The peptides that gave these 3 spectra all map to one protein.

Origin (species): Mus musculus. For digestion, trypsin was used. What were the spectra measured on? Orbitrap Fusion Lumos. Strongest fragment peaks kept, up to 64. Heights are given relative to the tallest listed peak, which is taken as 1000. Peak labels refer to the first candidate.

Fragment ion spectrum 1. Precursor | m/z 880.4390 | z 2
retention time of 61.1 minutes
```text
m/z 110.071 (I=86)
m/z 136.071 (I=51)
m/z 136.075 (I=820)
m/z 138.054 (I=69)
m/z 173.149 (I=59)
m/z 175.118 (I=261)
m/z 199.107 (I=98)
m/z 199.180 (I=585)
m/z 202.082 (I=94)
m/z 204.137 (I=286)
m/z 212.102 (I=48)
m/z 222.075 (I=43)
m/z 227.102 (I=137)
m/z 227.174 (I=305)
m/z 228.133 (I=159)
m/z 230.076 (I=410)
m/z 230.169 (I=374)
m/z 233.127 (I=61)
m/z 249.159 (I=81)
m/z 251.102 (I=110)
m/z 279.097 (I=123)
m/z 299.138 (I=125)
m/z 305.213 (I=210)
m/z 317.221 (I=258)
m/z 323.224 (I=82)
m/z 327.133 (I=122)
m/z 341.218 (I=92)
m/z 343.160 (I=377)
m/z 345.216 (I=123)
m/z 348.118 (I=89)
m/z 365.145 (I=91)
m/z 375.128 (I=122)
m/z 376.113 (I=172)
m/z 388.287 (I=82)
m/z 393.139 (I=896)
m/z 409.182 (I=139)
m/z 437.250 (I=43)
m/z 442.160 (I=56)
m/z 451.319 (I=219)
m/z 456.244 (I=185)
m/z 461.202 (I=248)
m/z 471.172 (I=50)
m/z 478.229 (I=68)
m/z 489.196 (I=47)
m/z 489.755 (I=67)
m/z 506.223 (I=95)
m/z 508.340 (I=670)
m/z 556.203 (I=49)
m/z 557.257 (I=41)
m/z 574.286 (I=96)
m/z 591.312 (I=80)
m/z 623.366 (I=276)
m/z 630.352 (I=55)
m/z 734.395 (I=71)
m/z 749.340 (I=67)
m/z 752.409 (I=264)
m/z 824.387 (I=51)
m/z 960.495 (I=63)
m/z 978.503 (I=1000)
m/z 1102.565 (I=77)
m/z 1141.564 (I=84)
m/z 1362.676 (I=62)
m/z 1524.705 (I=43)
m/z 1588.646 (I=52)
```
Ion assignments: 978.503: y6; 393.139: int. NDY; 136.075: Y immonium; 508.340: y2; 199.180: a2; 230.076: int. ND; 343.160: int. IND; 227.174: b2; 623.366: y3; 752.409: y4; 451.319: y1; 305.213: intact tag; 456.244: b4; 228.133: int. IN; 227.102: int. PE; 299.138: int. YY-CO; 279.097: int. DY; 327.133: int. YY; 251.102: int. DY-CO; 199.107: int. PE-CO; 506.223: int. INDY; 202.082: int. ND-CO; 341.218: b3; 1141.564: y7; 734.395: y4-H2O; 489.755: y6(2+); 960.495: y6-H2O; 442.160: int. DYY; 471.172: int. PEED; 556.203: int. NDYY
Best candidate: IINDYYPEEDGK[TMTpro]
Match probability: 0.99
Alternative assignments: none close

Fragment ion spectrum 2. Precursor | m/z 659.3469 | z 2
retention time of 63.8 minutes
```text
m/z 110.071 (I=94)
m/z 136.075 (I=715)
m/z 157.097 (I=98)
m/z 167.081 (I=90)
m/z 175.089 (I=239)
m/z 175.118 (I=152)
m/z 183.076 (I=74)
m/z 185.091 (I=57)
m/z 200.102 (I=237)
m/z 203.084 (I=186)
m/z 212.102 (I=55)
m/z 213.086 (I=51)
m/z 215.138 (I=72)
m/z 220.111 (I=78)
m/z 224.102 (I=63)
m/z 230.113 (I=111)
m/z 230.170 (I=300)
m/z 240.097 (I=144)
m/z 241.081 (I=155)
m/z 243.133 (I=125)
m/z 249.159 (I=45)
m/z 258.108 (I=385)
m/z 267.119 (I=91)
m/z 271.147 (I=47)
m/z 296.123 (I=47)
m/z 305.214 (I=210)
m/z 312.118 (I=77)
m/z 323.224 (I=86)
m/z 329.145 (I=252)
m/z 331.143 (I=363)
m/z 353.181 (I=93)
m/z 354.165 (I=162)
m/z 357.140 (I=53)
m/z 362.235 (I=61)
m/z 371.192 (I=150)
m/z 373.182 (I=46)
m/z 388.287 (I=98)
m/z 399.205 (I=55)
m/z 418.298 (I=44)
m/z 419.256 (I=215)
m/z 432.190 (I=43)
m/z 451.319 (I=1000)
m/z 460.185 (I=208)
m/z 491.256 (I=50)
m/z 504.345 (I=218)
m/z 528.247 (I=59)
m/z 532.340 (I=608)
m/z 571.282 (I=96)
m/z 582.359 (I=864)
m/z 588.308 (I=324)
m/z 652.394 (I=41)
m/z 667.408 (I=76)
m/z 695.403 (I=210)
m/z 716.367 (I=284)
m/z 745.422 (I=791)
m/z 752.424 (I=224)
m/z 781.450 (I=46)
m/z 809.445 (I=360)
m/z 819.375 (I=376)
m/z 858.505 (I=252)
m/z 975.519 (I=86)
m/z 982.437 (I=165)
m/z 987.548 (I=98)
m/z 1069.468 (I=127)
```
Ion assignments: 451.319: y1; 582.359: y2; 745.422: y3; 136.075: Y immonium; 331.143: b3; 329.145: int. AQE; 858.505: y4; 175.089: a2; 305.214: intact tag; 460.185: b4; 203.084: b2; 371.192: int. QEL; 987.548: y5; 353.181: int. QEL-H2O; 432.190: a4
Best candidate: MAQELYMK[TMTpro]
Match probability: 0.99
Alternative assignments: none close

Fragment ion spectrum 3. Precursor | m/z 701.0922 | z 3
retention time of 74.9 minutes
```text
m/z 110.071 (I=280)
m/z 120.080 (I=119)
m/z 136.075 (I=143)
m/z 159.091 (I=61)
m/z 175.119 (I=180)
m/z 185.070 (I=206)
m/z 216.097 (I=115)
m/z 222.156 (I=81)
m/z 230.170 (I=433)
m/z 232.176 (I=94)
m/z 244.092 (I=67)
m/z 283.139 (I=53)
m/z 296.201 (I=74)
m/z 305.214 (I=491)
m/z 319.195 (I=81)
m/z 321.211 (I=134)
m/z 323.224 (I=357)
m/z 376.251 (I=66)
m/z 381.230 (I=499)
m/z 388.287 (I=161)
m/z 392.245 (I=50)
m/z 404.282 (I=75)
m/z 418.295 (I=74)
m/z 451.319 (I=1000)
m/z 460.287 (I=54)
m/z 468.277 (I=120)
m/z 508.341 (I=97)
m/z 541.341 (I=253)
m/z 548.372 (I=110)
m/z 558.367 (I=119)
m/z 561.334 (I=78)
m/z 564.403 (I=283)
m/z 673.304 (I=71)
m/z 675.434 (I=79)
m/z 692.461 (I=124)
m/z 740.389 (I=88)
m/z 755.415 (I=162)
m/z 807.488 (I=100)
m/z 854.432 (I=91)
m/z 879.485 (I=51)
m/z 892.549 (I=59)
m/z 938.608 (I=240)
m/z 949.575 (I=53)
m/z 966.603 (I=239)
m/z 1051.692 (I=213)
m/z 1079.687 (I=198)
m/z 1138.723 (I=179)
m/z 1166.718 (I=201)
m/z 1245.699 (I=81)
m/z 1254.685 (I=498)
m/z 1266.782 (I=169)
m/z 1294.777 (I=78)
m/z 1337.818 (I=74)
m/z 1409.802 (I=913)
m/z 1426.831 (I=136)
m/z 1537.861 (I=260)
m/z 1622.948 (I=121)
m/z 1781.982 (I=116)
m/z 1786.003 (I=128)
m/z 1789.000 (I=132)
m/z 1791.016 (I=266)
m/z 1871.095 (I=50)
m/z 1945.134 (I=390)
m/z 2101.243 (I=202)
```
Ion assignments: 451.319: y1; 1409.802: b10; 305.214: intact tag; 564.403: y2; 1537.861: b11; 541.341: b2-NH3; 938.608: a6; 966.603: b6; 1051.692: a7; 1166.718: b8; 1079.687: b7; 1138.723: a8; 1266.782: a9; 692.461: y3; 468.277: y5(2+); 558.367: b2; 807.488: y4; 675.434: y3-NH3; 1294.777: b9; 949.575: b6-NH3
Best candidate: [TMTpro]-PRPPTLLSQDQIK[TMTpro]
Match probability: 0.99
Alternative assignments: none close

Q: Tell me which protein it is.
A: Eukaryotic translation initiation factor 3 subunit B (Eif3b, Q8JZQ9).

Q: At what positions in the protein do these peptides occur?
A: IINDYYPEEDGK (206-217), PRPPTLLSQDQIK (695-707), MAQELYMK (752-759).

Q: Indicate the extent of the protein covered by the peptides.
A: 33 of 803 amino acid residues (4%).